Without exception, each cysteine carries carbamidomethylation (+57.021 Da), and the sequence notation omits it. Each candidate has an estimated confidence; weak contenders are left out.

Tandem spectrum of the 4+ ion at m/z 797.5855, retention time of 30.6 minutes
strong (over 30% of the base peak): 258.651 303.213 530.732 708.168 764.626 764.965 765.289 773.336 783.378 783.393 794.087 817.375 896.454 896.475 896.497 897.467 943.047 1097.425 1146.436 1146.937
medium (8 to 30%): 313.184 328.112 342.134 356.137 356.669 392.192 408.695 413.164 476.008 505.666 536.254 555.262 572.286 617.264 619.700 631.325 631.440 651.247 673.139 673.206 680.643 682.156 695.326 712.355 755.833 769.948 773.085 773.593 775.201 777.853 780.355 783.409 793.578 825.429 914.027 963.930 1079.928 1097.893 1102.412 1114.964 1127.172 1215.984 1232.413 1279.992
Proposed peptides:
* APGVQMQAIPEDAVHEDS[Phospho]GDEDGEDPDKR [0.85]
Molecular formula: C126H196N37O56PS
Mass error: +1.4 ppm
Intensity explained: 38%
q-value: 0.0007
Protein's organism: Homo sapiens
Measured neutral mass: 3186.313 Da
Marked peaks:
303.213 y2
328.112 internal DPD
408.695 y7 2+
530.732 y9 2+
695.326 b7-NH3
712.355 b7
764.626 y20 3+
764.965 y20 3+ isotope
773.085 p-H3PO4 4+
773.336 p-H3PO4 4+ isotope
773.593 p-H3PO4 4+ 2nd isotope
783.378 b8
896.475 b9
1097.425 y20-H3PO4 2+
1097.893 y19 2+
1146.436 y20 2+
1146.937 y20 2+ isotope

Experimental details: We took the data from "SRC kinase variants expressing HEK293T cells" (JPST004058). Sampled organism(s): Homo sapiens. Conditions of this sample: strain: HEK293T; material: cell lysate; extract: TiO2 phosphopeptide enrichment. The proteins were cleaved with trypsin.